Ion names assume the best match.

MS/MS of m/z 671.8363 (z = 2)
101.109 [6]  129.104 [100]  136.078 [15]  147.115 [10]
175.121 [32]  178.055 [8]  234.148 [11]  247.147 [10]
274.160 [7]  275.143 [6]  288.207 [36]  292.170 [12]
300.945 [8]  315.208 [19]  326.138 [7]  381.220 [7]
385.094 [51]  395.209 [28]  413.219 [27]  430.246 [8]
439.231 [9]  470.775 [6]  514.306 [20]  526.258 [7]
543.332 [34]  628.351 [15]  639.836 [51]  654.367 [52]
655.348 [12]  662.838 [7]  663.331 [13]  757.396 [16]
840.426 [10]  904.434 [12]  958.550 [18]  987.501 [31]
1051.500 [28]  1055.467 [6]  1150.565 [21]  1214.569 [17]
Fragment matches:
175.121  y1
288.207  y2
514.306  y4
628.351  y5
757.396  y6
904.434  y7
1051.500  y8
526.258  y8^2+
1214.569  y9
292.170  b2
1055.467  b8
987.501  y8-64
1150.565  y9-64
274.160  b2-18
275.143  b2-17
101.109  a1
639.836  parent-64^2+
136.078  imm(Y)
Possible sequences:
1. KYFM[Oxidation]ENPELR [99%]
Modifications: oxidation on M4; Formula: C60H91N15O18S; Calculated monoisotopic mass: 1341.6387 Da; Error: +14.4 ppm; Backbone bonds with an ion: 8 of 9; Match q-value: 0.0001; From protein: Protein RecA (recA, A0AAW9K4X1); Residues: 306-315; Organism: Carnobacterium maltaromaticum; Neutral mass: 1341.658 Da; Stretches of unproven order: P7-E8

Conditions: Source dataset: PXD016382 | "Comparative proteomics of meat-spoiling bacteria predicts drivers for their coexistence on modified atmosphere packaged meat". Recorded for this sample: material: bacterial cells; medium: meat simulation medium; time: exponential growth phase. Digestion protease: trypsin. Fragmentation was carried out by HCD, with Q Exactive HF-X as the instrument.